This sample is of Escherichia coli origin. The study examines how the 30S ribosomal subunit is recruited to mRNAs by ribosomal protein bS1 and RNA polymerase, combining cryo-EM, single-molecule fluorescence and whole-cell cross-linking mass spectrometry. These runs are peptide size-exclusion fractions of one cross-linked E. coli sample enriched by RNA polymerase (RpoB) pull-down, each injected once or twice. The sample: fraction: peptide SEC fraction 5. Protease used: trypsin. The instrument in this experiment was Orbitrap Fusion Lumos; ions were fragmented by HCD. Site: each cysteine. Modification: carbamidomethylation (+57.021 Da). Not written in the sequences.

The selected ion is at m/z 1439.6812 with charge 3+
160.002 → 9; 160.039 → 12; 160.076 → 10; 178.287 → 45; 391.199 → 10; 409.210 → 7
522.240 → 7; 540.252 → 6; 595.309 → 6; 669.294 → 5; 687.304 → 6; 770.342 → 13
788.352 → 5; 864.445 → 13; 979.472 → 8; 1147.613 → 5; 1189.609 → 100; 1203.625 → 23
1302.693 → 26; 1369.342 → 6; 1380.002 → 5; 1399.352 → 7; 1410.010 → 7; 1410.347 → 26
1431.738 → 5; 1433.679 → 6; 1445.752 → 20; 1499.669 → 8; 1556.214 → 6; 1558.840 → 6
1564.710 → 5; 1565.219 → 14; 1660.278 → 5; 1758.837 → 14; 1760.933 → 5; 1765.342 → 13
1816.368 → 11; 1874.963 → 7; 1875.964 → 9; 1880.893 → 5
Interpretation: not identified